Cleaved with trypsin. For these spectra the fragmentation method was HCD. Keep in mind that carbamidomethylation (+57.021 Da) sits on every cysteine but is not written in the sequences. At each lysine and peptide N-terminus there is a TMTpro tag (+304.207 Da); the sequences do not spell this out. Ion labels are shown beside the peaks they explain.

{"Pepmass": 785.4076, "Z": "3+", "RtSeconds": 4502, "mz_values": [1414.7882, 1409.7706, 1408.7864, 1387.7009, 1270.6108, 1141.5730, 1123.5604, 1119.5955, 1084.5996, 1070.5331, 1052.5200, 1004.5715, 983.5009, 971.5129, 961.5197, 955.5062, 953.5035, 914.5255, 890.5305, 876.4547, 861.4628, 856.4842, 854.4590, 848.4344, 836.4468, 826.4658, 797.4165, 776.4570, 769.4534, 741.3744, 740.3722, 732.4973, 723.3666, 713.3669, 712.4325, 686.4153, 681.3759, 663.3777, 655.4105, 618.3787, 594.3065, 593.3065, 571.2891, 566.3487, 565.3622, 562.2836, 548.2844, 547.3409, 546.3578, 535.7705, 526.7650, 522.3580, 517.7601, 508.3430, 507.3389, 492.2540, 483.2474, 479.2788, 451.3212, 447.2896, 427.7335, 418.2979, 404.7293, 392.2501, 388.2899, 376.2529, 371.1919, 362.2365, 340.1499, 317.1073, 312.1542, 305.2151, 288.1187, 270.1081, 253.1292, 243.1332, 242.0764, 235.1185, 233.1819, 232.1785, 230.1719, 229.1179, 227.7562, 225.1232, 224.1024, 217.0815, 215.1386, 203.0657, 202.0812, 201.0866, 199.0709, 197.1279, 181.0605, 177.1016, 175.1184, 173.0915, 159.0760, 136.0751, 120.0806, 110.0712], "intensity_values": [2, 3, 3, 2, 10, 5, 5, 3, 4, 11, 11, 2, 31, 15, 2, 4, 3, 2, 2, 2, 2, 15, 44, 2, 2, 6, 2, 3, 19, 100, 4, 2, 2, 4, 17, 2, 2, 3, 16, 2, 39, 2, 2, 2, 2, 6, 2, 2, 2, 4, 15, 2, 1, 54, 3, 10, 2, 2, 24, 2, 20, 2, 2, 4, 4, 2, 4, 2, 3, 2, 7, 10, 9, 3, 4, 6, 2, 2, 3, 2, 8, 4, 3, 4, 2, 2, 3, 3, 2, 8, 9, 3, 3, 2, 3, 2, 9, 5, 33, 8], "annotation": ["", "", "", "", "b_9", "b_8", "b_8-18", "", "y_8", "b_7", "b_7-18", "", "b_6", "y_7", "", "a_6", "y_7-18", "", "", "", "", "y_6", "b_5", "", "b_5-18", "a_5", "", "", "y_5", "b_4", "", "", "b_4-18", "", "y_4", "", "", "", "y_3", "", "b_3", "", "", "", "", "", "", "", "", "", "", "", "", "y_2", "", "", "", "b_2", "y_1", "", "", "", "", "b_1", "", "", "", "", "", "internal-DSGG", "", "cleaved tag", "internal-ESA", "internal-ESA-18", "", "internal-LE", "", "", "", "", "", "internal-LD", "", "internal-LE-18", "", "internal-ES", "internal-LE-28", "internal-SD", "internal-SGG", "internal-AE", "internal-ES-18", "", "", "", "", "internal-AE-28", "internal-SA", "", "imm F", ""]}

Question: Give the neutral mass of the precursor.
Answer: 2353.201 Da; that is (m/z − 1.00728) times 3.

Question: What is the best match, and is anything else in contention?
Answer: SSDFLESAELDSGGFGK
Match probability: 99%

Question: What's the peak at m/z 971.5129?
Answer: What appears at m/z 971.5129 is y_7, namely the last 7 residues (DSGGFGK), charge 1+.

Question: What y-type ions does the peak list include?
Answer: y1, y2, y3, y4, y5, y6, y7 and y8.

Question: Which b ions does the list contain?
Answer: b1, b2, b3, b4, b5, b6, b7, b8 and b9.